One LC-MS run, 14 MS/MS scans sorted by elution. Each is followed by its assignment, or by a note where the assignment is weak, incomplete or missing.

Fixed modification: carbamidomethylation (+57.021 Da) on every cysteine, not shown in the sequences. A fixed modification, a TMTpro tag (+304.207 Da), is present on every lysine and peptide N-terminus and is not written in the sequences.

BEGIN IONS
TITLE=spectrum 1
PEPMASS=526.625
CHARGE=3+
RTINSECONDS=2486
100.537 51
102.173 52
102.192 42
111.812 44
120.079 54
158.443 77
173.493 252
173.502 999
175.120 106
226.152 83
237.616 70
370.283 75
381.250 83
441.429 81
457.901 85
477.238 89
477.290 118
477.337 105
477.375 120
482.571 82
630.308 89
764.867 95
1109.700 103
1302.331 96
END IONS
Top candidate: no reliable match

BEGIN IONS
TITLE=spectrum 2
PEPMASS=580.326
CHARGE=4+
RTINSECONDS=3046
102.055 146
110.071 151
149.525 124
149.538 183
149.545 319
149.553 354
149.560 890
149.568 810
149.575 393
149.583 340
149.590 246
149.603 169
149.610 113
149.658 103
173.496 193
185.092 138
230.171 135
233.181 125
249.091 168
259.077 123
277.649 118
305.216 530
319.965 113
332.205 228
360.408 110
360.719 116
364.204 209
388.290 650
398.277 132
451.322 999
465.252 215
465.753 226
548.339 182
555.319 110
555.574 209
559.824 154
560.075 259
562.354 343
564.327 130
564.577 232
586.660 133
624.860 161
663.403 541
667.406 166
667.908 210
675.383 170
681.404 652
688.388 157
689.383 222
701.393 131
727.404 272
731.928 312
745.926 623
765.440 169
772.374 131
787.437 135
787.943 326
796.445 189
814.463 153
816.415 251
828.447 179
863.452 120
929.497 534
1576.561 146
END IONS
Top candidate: no reliable match

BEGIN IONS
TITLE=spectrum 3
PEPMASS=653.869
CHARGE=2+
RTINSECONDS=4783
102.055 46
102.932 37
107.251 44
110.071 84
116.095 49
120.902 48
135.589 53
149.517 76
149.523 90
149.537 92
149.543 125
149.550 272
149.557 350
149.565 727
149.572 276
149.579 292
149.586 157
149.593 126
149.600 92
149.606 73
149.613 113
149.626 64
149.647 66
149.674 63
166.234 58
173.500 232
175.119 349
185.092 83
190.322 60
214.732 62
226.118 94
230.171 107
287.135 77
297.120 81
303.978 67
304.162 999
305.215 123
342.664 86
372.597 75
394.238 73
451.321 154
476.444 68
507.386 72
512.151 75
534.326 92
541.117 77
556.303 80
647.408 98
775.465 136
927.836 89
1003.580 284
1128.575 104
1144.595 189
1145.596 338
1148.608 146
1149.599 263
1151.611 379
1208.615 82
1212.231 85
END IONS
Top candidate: TQLQLDER (tentative)
Annotated peaks: 304.162: y2, 175.119: y1, 1003.580: b6, 775.465: b4, 305.215: whole tag, 647.408: b3, 534.326: b2, 287.135: y2-NH3, 102.055: imm E

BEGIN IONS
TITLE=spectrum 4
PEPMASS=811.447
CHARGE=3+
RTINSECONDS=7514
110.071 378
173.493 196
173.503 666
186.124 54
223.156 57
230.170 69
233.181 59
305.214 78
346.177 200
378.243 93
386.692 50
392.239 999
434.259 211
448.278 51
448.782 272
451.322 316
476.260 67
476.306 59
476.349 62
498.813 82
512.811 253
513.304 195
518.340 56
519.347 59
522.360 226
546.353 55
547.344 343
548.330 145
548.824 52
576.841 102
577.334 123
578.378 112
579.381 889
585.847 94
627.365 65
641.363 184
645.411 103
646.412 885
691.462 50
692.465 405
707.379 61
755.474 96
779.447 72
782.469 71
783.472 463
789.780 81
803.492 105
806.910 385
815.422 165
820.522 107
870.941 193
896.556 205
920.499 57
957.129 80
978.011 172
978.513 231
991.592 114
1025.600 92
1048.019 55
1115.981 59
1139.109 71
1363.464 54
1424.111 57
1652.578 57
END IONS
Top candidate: no reliable match

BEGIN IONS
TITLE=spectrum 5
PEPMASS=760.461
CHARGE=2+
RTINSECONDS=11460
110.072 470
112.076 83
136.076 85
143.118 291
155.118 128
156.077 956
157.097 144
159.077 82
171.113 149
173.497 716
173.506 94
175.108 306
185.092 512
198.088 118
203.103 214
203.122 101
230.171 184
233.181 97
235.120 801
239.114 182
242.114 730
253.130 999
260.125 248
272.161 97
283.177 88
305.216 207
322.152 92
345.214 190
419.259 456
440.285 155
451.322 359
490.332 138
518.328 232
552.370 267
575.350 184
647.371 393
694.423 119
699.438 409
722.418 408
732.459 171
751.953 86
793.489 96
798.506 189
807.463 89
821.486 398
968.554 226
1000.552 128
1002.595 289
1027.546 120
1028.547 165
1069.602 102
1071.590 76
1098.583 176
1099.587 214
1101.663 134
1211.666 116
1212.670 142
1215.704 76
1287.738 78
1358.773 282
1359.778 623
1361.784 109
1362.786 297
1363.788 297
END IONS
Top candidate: unknown

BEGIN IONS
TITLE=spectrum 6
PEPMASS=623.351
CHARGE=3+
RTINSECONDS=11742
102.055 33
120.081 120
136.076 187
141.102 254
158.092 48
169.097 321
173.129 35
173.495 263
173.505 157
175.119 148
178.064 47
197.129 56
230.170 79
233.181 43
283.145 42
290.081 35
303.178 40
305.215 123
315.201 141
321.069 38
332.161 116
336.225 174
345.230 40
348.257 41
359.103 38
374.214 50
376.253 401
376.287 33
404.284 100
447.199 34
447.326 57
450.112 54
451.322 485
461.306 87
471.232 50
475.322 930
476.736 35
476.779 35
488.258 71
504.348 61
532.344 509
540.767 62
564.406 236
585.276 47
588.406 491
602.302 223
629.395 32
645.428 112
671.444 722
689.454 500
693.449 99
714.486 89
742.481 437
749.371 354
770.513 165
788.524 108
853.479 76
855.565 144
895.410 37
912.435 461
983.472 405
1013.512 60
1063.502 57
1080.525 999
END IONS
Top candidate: no peptide assigned

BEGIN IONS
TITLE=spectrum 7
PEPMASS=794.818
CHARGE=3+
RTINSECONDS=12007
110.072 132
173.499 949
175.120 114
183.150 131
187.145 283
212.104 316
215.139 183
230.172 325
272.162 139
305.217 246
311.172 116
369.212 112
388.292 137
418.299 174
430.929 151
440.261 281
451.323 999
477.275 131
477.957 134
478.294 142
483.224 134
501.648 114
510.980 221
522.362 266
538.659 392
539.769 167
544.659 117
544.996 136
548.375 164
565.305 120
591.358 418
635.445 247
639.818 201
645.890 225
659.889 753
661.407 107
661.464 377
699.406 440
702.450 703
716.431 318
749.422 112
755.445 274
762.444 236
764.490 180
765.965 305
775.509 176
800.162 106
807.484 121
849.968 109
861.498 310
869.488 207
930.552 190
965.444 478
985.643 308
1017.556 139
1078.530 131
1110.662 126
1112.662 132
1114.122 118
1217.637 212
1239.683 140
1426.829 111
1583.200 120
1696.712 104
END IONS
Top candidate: MEIATKDPLNPIK (fair)
Annotated peaks: 451.323: y1, 699.406: b7++, 661.464: y3, 861.498: b10++, 985.643: y6, 305.217: whole tag, 775.509: y4, 565.305: b2, 749.422: b4

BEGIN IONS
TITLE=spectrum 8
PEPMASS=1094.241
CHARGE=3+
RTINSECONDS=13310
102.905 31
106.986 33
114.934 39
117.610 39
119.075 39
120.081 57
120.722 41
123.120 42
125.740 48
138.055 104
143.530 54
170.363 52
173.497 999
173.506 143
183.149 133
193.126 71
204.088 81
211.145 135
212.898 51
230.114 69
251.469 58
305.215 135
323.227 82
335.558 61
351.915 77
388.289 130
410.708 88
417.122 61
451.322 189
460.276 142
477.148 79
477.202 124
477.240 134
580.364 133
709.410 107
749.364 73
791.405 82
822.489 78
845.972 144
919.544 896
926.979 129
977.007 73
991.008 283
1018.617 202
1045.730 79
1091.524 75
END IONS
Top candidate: unassigned

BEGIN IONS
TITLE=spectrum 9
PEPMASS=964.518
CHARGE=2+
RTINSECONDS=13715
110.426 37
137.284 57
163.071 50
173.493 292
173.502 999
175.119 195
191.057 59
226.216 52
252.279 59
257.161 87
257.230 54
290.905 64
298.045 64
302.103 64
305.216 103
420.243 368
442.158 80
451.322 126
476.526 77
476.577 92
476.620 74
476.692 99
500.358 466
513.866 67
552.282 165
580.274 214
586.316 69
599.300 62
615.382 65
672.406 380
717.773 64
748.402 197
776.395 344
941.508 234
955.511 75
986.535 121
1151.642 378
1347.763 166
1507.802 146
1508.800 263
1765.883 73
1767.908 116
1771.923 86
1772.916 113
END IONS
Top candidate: unidentified
Seems to contain ions of: DCPVPLPGDGDLLVR (2+), giving 175.119: y1, 500.358: y4, 580.274: b2, 615.382: y5, 672.406: y6, 776.395: b4, 941.508: y9, 986.535: b6, 1151.642: y11, 1347.763: y13, 1507.802: y14

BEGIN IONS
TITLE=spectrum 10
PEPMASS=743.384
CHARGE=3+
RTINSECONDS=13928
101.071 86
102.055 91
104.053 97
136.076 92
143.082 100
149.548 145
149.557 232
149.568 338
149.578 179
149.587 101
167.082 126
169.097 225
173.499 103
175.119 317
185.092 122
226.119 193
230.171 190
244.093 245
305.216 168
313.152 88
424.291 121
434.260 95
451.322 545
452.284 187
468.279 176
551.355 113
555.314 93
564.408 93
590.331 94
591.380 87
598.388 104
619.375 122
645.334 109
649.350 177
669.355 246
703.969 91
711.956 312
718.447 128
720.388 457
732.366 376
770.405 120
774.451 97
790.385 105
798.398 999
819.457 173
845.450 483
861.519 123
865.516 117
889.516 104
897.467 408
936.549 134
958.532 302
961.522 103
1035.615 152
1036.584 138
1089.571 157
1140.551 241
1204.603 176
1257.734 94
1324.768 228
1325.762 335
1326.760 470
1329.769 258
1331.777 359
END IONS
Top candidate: unassigned

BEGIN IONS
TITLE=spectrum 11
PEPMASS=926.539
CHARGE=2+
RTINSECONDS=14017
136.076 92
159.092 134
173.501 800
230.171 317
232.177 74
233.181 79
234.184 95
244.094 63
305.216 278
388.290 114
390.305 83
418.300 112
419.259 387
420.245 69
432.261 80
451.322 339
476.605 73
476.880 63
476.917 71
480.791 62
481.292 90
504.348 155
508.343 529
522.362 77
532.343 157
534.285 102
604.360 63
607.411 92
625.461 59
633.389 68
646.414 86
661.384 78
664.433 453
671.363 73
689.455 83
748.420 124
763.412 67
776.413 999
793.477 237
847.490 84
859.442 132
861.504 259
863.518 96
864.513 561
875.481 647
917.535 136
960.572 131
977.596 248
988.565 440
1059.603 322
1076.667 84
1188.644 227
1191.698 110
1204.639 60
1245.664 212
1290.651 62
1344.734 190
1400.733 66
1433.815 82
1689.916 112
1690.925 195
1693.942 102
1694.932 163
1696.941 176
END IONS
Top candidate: NGTPSWQLRGK (tentative)
Annotated peaks: 508.343: y2, 664.433: y3, 419.259: b1, 451.322: y1, 305.216: whole tag, 1188.644: b8, 1344.734: b9, 917.535: parent-H2O++, 159.092: imm W, 1433.815: y10

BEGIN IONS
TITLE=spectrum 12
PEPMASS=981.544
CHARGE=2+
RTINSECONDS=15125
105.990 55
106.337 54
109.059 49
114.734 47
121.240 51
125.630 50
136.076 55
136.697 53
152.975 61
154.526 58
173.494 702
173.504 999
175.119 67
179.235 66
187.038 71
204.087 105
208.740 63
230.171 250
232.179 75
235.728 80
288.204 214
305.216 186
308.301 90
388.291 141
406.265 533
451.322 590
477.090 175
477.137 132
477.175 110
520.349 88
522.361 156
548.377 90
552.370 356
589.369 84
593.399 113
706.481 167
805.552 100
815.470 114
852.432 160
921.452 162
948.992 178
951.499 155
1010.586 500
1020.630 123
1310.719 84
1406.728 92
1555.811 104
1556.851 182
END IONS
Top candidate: no confident match

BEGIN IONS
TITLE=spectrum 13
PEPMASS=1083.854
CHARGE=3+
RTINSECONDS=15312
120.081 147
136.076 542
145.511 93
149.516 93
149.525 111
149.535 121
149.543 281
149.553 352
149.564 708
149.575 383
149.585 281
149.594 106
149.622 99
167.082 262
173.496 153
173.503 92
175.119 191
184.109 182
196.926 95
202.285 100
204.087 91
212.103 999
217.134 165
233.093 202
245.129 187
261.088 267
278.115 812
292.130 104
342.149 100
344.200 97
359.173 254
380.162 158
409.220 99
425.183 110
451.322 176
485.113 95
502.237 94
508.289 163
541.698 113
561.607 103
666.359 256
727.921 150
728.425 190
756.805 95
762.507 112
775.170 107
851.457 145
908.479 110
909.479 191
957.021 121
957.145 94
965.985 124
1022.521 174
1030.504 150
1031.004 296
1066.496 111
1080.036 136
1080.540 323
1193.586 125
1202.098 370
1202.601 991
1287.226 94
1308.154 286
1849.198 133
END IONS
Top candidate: unassigned

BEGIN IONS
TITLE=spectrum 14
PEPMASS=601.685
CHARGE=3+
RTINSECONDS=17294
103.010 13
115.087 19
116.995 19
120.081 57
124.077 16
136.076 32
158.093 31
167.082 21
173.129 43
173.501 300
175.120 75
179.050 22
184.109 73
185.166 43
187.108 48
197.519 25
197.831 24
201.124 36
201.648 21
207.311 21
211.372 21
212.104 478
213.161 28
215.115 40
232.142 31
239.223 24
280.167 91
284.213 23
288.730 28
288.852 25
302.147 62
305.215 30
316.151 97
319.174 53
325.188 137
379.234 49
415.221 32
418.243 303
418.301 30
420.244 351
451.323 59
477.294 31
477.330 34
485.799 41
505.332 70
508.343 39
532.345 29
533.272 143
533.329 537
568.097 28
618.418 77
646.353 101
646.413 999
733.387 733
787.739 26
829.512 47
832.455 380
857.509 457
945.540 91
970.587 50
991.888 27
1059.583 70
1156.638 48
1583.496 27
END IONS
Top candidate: DILPNLVSLDVSGR selected as M+1 (good)
Annotated peaks: 646.413: b3, 733.387: y7, 533.329: b2, 212.104: int. PN, 857.509: b5, 832.455: y8, 420.244: b1, 418.243: y4, 533.272: y5, 325.188: int. LPN, 646.353: y6, 316.151: int. SLD, 945.540: y9, 618.418: a3, 175.120: y1, 184.109: int. PN-CO, 505.332: a2, 1059.583: y10, 302.147: y3-NH3, 319.174: y3, 970.587: b6, 187.108: int. VS, 1156.638: y11, 829.512: a5, 185.166: int. LV-CO, 173.129: int. SL-CO, 215.115: y2-NH3, 201.124: int. SL, 415.221: int. VSLD, 158.093: y1-NH3, 232.142: y2, 305.215: whole tag, 213.161: int. LV

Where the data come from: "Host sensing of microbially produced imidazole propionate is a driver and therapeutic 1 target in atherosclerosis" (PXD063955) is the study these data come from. In terms of species, the sample is from Mus musculus. Cells lysed in 2% SDS/TCEP buffer with protease and phosphatase inhibitors, boiled, clarified; protein digested and analysed by LC-MS/MS on an Orbitrap Fusion, likely isobaric-labelled multiplexes with peptide fractions. The peptides come from proteins digested with trypsin. Precursors were fragmented using HCD; instrument: Orbitrap Fusion.